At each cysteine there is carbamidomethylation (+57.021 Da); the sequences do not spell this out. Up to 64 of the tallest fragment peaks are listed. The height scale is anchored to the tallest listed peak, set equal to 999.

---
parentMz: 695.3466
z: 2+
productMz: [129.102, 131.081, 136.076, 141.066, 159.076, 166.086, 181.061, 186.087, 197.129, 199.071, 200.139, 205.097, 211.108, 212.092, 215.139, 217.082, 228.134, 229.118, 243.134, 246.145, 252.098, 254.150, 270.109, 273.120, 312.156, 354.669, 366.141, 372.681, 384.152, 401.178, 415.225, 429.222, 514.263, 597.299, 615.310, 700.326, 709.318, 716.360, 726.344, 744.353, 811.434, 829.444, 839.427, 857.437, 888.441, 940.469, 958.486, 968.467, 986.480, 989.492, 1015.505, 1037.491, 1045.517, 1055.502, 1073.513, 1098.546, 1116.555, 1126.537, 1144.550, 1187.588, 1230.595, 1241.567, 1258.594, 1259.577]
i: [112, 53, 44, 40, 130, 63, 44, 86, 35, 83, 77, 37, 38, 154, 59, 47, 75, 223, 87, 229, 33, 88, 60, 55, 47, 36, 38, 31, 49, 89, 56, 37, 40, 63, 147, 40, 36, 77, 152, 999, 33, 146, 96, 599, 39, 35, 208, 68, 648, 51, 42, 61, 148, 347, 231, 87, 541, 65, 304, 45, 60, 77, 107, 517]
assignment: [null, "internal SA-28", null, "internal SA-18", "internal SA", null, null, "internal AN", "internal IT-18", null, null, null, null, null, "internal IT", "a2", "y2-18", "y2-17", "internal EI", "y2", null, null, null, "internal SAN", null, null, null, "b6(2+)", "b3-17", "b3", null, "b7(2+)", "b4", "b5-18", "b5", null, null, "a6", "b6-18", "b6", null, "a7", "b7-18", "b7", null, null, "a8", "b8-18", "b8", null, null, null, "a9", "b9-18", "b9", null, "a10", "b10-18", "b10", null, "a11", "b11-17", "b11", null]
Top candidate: EDRITEIESANL
Reliability: very strong, 99%
Alternative assignments: none found
Monoisotopic mass: 1388.6783 Da | Mass error: +0.2 ppm | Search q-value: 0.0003 | From protein: TPR_MLP1_2 domain-containing protein (npp-21, Q5WRT9) | Location: 1035-1046 | Order taken from the database: E1-R3

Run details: Organism: Caenorhabditis elegans. Sample details: strain: syp-4::ha(ie29); gfp::cosa-1(meIs8); genotype: HA-tagged SYP-4, GFP-tagged COSA-1; material: meiotic nuclei from germline; time: young adult (48 hours after L1); medium: peptone-enriched nematode growth medium with E. coli OP50; treatment: bait: anti-HA antibody (SYP-4::HA); extract: anti-HA immunoprecipitation, in-gel digestion. Proteolysis: chymotrypsin.